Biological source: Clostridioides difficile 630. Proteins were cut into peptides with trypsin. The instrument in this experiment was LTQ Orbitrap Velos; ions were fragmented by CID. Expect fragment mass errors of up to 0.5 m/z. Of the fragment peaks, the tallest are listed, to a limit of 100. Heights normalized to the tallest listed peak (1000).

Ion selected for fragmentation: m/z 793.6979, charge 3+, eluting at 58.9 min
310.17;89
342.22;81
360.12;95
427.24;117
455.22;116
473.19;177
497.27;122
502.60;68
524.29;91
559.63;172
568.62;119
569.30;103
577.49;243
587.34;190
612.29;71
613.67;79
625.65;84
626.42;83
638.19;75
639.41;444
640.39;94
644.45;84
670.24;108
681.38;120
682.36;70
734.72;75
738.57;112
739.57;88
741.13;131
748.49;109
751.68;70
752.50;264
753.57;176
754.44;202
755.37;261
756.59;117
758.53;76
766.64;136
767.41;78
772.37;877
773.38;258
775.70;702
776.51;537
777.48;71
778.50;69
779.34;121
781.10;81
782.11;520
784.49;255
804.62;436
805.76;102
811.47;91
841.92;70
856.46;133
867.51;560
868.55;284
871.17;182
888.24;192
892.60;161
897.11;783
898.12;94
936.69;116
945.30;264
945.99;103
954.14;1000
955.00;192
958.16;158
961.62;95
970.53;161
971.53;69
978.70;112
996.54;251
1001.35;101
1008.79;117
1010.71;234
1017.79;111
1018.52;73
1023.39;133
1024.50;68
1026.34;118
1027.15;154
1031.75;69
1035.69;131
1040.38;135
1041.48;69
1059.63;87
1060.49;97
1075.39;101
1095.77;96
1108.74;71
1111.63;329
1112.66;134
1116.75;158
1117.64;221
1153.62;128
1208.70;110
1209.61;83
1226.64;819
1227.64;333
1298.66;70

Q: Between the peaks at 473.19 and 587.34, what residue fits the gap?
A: The match is asparagine (N): gap 114.15, residue mass 114.04.

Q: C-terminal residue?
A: Lysine (K).

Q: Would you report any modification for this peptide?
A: Modifications to report: none.

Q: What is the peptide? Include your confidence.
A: ETEINGQGPNIDDEDIDTLYK (prob. 0.99)

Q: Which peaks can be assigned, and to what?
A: [(310.17, "y(2)"), (342.22, "b(3)-H2O"), (360.12, "b(3)"), (473.19, "b(4)"), (524.29, "y(4)"), (569.30, "b(5)-H2O"), (577.49, "b(11)^2+"), (587.34, "b(5)"), (639.41, "y(5)"), (640.39, "y(5) isotope"), (644.45, "b(6)"), (752.50, "y(6)"), (754.44, "b(7)-H2O"), (755.37, "b(7)-NH3"), (772.37, "b(7)"), (773.38, "b(7) isotope"), (775.70, "y(13)^2+"), (804.62, "y(14)^2+"), (811.47, "b(8)-H2O"), (867.51, "y(7)"), (871.17, "b(16)^2+"), (897.11, "y(16)^2+"), (954.14, "y(17)^2+"), (996.54, "y(8)"), (1010.71, "y(18)^2+"), (1035.69, "b(19)^2+"), (1111.63, "y(9)"), (1112.66, "y(9) isotope"), (1153.62, "b(11)"), (1226.64, "y(10)"), (1227.64, "y(10) isotope")]

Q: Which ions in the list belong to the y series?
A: y2, y4, y5, y6, y7, y8, y9, y10, y13, y14, y16, y17 and y18.

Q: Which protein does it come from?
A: Tagatose-6-phosphate kinase (fruK, Q185E1), residues 99 to 119.

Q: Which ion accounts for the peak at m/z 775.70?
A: The peak at m/z 775.70 is y(13)^2+: the last 13 residues (PNIDDEDIDTLYK), charge 2+.